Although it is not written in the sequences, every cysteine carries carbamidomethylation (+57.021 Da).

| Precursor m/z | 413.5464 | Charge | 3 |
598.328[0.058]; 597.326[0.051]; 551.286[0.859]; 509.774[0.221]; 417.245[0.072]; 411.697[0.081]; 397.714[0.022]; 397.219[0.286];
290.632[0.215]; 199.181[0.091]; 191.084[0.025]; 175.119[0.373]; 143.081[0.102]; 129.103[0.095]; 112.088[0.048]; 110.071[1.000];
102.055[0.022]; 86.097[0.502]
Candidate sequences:
1. HGGRGDELLER - strong, 90%
Chemical formula: C50H83N19O18 | Monoisotopic mass: 1237.6163 Da | Mass error: +0.8 ppm | Explained intensity: 77% | Bonds covered: 4 of 10 | Neutral mass: 1237.617 Da | Stretches of unproven order: G2-D6, E7-L8, L9-E10
Ion assignments: 86.097 is immonium L/I, 102.055 is immonium E, 110.071 is immonium H, 112.088 is immonium R-NH3, 175.119 is y1, 290.632 is b6²⁺, 411.697 is b8²⁺, 417.245 is y3, 551.286 is y10²⁺

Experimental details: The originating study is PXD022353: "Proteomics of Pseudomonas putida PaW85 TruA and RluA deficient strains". Material from Pseudomonas putida KT2440 was analysed. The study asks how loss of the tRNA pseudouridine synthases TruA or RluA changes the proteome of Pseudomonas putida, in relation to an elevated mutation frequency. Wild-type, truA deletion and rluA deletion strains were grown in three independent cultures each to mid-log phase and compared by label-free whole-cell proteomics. Experimental condition: strain: PaW85 (KT2440 isogenic); material: whole cells; genotype: truA deletion; medium: M9 glucose + casamino acids; time: mid-log phase. The enzyme used for digestion was trypsin. Recorded on LTQ Orbitrap XL.